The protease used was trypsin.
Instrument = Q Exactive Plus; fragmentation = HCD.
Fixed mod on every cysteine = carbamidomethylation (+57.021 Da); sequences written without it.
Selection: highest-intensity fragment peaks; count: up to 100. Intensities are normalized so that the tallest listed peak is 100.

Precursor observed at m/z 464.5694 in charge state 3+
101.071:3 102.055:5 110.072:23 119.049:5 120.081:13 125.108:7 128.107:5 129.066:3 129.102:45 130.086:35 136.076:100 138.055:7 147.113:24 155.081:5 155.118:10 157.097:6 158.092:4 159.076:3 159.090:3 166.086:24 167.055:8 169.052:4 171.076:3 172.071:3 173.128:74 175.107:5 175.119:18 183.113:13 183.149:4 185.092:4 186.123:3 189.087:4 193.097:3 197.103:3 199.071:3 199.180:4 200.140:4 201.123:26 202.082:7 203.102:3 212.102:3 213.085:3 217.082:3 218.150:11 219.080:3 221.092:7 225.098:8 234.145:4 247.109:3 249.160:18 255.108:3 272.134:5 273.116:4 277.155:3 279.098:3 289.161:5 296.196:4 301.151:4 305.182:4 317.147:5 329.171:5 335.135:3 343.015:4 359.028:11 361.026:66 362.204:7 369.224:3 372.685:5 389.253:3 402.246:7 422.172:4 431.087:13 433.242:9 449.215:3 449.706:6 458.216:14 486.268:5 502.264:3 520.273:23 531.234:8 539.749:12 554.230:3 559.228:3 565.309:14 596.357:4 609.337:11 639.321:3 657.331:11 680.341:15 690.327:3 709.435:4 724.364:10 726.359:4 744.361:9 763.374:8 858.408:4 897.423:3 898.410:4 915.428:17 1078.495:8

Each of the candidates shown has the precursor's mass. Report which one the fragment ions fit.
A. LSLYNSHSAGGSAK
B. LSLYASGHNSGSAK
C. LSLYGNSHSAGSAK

Choice C (LSLYGNSHSAGSAK).

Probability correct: 0.99
What each peak is: 136.076 = imm. Y, 173.128 = a2+, 129.102 = y1-H2O+, 130.086 = y1-NH3+, 201.123 = b2+, 147.113 = y1+, 520.273 = y6+, 110.072 = imm. H, 249.160 = int LY-CO, 915.428 = y10+, 458.216 = y10++, 183.113 = b2-H2O+, 539.749 = y11++, 218.150 = y2+, 657.331 = y7+, 744.361 = y8+, 433.242 = y5+, 225.098 = int SH, 1078.495 = y11+, 531.234 = y11-NH3++, 362.204 = y4+, 221.092 = int YG, 202.082 = int NS, 449.706 = y10-NH3++, 329.171 = y7++, 372.685 = y8++, 200.140 = y2-H2O+, 296.196 = b3-H2O+, 726.359 = y8-H2O+, 858.408 = y9+, 305.182 = y3+, 897.423 = y10-H2O+, 449.215 = y10-H2O++, 101.071 = int AG-CO, 172.071 = int GN, 277.155 = int LY, 335.135 = int YGN, 129.066 = int AG, 193.097 = int YG-CO, 197.103 = int SH-CO, 639.321 = y7-H2O+, 502.264 = y6-H2O+, 159.076 = int SA